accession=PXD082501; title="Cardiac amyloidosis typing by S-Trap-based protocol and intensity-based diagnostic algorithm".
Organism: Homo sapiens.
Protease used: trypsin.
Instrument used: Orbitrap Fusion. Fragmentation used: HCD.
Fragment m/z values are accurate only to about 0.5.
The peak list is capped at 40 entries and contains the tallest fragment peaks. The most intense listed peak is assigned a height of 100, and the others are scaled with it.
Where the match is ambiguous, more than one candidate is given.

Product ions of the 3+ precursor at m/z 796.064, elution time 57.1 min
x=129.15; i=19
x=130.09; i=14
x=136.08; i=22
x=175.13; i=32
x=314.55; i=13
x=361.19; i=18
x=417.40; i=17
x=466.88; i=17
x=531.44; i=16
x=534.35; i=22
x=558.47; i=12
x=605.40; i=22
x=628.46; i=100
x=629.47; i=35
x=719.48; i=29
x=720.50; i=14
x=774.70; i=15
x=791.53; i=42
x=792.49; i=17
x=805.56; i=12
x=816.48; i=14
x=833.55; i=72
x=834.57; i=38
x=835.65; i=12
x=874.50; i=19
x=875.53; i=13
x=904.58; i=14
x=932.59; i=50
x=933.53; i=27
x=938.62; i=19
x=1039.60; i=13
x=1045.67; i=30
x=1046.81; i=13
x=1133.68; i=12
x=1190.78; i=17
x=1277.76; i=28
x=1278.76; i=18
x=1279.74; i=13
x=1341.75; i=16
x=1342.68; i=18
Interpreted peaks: no assignments
Interpretation: not identified
Observed mass: 2385.170 Da